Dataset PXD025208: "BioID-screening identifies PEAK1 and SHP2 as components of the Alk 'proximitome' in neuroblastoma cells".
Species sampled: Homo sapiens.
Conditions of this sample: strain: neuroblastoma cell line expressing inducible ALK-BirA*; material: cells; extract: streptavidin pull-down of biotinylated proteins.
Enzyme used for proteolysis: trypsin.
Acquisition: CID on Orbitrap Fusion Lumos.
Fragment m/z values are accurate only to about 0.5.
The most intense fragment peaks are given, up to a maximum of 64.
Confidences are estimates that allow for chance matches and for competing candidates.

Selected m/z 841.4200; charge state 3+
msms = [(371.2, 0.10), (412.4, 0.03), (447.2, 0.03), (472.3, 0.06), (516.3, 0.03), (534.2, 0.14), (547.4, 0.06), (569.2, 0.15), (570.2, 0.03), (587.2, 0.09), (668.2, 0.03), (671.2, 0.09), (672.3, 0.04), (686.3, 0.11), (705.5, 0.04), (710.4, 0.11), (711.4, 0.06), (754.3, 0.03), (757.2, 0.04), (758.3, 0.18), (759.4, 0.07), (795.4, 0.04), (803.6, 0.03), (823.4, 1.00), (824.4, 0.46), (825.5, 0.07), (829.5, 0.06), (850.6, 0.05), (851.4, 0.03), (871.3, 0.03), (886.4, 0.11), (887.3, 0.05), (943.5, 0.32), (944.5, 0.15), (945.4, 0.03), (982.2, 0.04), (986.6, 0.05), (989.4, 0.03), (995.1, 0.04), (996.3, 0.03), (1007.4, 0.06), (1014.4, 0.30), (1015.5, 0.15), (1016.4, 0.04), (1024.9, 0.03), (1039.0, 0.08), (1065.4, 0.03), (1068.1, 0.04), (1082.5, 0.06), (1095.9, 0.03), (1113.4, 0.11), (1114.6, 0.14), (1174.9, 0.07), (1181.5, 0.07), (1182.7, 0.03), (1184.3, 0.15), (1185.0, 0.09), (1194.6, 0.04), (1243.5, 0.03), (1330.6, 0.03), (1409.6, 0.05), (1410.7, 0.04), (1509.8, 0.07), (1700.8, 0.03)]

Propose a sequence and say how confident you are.
  [+304.2071]-ELYIPSGESEVAGGASHSSGQR [0.99]

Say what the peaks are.
823.4 [b4], 824.4 [b4+i], 943.5 [y10], 1014.4 [y11], 758.3 [y7], 1015.5 [y11+i], 944.5 [y10+i], 534.2 [y5], 886.4 [y9], 1113.4 [y12], 710.4 [b3], 671.2 [y6], 759.4 [y7+i], 472.3 [y10^2], 711.4 [b3+i], 1007.4 [b6], 547.4 [b2], 1409.6 [b10], 850.6 [y18^2], 887.3 [y9+i], 1410.7 [b10+i], 672.3 [y6+i], 995.1 [b17^2], 516.3 [y5-18], 447.2 [y4]